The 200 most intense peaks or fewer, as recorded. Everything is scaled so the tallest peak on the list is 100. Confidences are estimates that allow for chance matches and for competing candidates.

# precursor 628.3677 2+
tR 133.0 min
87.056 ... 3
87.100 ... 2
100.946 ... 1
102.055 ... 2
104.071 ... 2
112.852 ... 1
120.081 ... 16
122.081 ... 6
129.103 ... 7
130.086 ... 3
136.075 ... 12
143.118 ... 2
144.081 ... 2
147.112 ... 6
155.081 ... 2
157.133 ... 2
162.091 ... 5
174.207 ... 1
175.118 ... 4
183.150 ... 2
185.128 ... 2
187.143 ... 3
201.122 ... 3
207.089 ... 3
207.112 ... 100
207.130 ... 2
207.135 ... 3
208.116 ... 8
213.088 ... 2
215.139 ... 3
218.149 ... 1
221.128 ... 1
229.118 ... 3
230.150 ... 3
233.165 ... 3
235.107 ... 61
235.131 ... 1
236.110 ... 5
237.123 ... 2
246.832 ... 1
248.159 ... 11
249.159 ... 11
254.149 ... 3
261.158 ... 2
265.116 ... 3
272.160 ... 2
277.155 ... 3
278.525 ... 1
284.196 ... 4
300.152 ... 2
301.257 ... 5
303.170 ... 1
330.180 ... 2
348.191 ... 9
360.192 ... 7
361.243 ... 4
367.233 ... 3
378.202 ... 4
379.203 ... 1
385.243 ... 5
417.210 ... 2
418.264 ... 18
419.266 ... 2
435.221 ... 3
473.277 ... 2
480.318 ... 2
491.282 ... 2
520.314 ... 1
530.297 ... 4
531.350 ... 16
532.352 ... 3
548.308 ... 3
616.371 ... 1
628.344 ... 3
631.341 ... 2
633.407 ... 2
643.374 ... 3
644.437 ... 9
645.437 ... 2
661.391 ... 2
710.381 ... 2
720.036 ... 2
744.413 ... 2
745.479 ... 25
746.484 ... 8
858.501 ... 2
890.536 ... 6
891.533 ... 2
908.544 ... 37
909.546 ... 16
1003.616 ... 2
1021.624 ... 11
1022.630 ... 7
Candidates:
1) SFIYTILGLTK	very high, 99%
Mods: none | Molecular formula: C61H98N12O16 | Calculated monoisotopic mass: 1254.7224 Da | Share of listed intensity explained: 82% | Bond coverage: 9 of 10 | Neutral mass: 1254.721 Da | Order not fixed by the main ion series: S1-F2
Annotation: 120.081 Imm-F, 129.103 y1-H2O, 130.086 y1-NH3, 136.075 Imm-Y, 147.112 y1, 187.143 internal TI-CO, 207.112 a2, 208.116 a2 isotope, 215.139 internal TI, 230.150 y2-H2O, 233.165 internal FI-CO, 235.107 b2, 236.110 b2 isotope, 237.123 internal YT-CO, 248.159 y2, 249.159 internal IY-CO, 254.149 internal GLT-H2O, 261.158 internal FI, 265.116 internal YT, 272.160 internal GLT, 277.155 internal IY, 284.196 internal ILG, 330.180 b3-H2O, 348.191 b3, 360.192 internal IYT-H2O, 361.243 y3, 378.202 internal IYT, 379.203 internal IYT isotope, 385.243 internal TILG, 418.264 y4, 419.266 y4 isotope, 491.282 internal IYTI, 531.350 y5, 532.352 y5 isotope, 644.437 y6, 645.437 y6 isotope, 745.479 y7, 746.484 y7 isotope, 890.536 y8-H2O, 891.533 y8-H2O isotope, 908.544 y8, 909.546 y8 isotope, 1003.616 y9-H2O, 1021.624 y9, 1022.630 y9 isotope

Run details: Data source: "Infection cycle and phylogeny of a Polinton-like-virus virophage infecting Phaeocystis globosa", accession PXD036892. Sample details: method: Q Exactive HF. The digestion used trypsin. Fragmentation by HCD.